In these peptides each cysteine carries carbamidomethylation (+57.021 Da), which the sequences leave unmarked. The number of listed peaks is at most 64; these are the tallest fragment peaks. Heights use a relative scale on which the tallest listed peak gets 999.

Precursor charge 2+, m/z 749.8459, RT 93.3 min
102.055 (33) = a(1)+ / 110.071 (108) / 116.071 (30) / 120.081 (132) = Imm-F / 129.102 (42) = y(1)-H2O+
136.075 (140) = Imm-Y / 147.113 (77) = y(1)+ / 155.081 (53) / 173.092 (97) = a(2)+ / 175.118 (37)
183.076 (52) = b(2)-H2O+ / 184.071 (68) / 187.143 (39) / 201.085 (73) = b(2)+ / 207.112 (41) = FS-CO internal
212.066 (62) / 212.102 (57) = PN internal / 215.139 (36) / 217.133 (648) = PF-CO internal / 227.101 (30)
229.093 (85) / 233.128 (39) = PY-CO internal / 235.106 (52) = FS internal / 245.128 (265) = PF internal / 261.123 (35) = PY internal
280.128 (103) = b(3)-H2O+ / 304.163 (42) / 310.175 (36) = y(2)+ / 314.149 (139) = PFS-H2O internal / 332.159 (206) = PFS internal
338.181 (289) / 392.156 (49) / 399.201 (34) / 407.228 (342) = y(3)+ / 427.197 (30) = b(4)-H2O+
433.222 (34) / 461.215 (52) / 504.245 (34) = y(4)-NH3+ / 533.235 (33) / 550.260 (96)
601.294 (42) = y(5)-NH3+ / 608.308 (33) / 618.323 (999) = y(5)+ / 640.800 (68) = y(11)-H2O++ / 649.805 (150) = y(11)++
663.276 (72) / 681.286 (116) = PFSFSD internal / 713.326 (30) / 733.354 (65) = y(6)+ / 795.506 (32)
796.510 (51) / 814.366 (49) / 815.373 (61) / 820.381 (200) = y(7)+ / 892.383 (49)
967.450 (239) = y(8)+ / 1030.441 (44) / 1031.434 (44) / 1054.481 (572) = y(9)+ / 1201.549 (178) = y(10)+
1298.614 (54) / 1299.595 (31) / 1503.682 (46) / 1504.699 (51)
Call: EAPFSFSDPNPYK
Probability: 99%
Elemental formula: C70H95N15O22
Monoisotopic mass: 1497.6776 Da
Error: -0.2 ppm
Share of listed intensity explained: 74%
Bonds covered: 10 of 12
Protein: Dynein axonemal heavy chain 17 (DNAH17, Q9UFH2)
Taxon: Homo sapiens
Residues whose order the peaks leave open: E1-A2, P9-N10

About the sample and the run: Material from Homo sapiens was analysed. Experimental condition: material: ejaculated spermatozoa. Proteins were cut into peptides with trypsin. The experiment used HCD for fragmentation.